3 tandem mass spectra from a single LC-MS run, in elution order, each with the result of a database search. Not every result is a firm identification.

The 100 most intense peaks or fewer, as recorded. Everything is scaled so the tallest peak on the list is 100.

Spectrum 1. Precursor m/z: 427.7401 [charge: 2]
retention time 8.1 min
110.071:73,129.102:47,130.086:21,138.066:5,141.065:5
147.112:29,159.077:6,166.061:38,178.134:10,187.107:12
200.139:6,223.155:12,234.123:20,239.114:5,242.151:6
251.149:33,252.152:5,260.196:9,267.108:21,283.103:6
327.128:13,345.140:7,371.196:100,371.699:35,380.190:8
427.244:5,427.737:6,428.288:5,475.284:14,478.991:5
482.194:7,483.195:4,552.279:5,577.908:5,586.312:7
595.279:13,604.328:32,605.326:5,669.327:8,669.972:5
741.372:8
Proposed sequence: no confident match

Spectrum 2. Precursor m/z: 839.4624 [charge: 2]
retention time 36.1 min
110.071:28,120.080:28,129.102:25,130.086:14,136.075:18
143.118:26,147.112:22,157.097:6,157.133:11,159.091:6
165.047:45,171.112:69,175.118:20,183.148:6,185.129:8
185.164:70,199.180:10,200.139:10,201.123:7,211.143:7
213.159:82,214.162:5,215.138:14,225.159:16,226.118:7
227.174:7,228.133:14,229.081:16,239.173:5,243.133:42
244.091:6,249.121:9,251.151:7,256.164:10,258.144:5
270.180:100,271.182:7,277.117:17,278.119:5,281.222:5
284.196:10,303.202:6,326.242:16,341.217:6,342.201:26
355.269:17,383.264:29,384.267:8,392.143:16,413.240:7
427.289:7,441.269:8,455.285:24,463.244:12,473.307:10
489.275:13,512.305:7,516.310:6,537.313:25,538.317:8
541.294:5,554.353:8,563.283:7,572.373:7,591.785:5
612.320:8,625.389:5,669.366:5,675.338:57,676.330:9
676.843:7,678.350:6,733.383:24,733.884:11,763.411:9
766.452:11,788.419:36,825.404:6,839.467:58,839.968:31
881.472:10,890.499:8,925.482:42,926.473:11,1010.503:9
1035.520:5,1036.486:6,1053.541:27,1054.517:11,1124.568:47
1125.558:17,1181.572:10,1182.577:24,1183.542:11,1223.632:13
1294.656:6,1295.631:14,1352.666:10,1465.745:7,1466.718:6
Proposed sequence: AVVIIGDEN[Deamidated]GHVGLGVK
Confidence: almost certain
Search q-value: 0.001
Annotation: 110.07 (imm. H); 129.10 (y1-H2O+); 130.09 (y1-NH3+); 143.12 (a2+); 147.11 (y1+); 171.11 (b2+); 228.13 (internal GLG); 270.18 (b3+); 271.18 (b3+ isotope); 284.20 (internal IIG); 303.20 (y3+); 326.24 (internal VII); 355.27 (a4+); 383.26 (b4+); 384.27 (b4+ isotope); 473.31 (y5+); 563.28 (y11++); 572.37 (y6+); 591.79 (y12++); 766.45 (y8+); 881.47 (y9+); 1125.56 (y11+); 1182.58 (y12+); 1295.63 (y13+)

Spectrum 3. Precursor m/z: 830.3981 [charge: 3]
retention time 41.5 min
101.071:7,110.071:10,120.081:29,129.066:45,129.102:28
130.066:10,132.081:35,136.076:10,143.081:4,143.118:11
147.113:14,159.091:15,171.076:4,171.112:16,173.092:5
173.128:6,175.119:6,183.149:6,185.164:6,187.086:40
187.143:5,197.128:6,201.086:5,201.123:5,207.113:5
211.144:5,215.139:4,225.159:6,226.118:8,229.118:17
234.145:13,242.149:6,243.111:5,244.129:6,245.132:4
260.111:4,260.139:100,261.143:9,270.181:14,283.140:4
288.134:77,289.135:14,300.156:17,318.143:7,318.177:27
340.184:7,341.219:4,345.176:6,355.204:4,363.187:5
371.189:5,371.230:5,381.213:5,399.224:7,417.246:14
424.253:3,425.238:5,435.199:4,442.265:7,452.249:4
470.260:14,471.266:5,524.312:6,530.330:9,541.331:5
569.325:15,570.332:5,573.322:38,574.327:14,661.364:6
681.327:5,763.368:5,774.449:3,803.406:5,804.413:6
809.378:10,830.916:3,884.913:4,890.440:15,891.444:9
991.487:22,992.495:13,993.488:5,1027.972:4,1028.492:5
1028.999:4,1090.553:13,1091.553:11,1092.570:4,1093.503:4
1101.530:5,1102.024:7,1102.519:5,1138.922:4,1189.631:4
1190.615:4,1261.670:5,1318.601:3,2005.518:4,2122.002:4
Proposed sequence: TWFSTVNQHANDDAQLMLVGNK
Confidence: highly likely
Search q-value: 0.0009
Annotation: 101.07 (imm. Q); 110.07 (imm. H); 120.08 (imm. F); 129.10 (y1-H2O+); 147.11 (y1+); 159.09 (imm. W); 244.13 (y2-NH3+); 260.14 (a2+); 261.14 (a2+ isotope); 270.18 (internal LVG); 288.13 (b2+); 289.14 (b2+ isotope); 318.18 (y3+); 417.25 (y4+); 435.20 (b3+); 530.33 (y5+); 661.36 (y6+); 763.37 (y14++); 774.45 (y7+); 1027.97 (b18-H2O++); 1101.53 (b9+)

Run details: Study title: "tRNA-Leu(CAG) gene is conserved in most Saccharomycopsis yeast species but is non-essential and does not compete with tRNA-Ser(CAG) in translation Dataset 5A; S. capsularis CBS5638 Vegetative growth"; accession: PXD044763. Source organism: Saccharomycopsis capsularis. The sample: strain: CBS5638; material: cells; time: 3 days (vegetative growth); medium: YPD agar. Enzyme: trypsin. The instrument in this experiment was Q Exactive; ions were fragmented by HCD.